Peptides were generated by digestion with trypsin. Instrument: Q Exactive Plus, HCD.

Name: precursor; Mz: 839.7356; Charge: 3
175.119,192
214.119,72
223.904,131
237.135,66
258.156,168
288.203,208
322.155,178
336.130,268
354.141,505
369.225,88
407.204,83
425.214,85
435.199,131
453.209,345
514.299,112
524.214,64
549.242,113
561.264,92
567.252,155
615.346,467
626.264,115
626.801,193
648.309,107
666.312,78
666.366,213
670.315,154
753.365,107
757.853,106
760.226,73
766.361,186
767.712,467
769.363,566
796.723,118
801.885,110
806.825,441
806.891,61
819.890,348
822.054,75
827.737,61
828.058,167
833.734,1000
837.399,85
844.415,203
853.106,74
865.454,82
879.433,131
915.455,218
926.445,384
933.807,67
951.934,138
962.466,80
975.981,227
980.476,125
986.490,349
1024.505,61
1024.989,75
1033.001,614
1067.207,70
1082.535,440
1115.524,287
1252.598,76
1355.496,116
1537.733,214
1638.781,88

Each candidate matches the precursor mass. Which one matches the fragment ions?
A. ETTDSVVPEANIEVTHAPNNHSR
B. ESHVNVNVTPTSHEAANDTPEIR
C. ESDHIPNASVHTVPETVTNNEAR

B, peptide ESHVNVNVTPTSHEAANDTPEIR.

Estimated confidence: 0.99
Peak assignments: y(1) (175.119), internal-VN (214.119), internal-HV (237.135), y(2) (288.203), b(3)-H2O (336.130), b(3) (354.141), a(4) (425.214), b(4)-H2O (435.199), b(4) (453.209), y(4) (514.299), b(5)-H2O (549.242), b(5) (567.252), y(5) (615.346), y(11)^2 (626.801), b(6)-H2O (648.309), y(12)^2 (670.315), b(14)-NH3^2 (757.853), b(14)^2 (766.361), y(21)^3 (767.712), y(14)^2 (769.363), y(22)^3 (796.723), b(15)^2 (801.885), y(15)^2 (819.890), prec-H2O^3 (833.734), b(16)^2 (837.399), y(7) (844.415), b(8) (879.433), y(8) (915.455), y(17)^2 (926.445), b(18)^2 (951.934), b(9)-H2O (962.466), y(18)^2 (975.981), b(9) (980.476), y(9) (986.490), y(19)^2 (1033.001), y(20)^2 (1082.535), y(10) (1115.524), y(11) (1252.598), y(14) (1537.733), y(15) (1638.781)